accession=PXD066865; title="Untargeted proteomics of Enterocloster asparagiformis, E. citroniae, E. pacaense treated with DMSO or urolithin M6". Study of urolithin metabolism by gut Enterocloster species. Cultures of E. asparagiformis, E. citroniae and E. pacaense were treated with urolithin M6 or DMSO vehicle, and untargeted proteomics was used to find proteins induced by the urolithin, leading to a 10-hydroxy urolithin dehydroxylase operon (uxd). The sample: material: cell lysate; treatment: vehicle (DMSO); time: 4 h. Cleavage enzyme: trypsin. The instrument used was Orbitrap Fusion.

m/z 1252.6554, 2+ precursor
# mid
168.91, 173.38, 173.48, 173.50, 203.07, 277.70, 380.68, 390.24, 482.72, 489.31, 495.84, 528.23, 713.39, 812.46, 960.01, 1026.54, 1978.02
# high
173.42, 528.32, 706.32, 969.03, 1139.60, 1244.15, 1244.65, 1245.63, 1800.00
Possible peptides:
1. GGIPEDHPLNAGHVGIQVGQPIGNK, probability 0.60
2. anything else, probability 0.40
Assigned peaks: {"y5": 528.32, "y7": 713.39, "y8": 812.46, "b7": 706.32, "y19-NH3++": 960.01, "precursor-NH3++": 1244.15, "precursor-NH3++ M+1": 1244.65}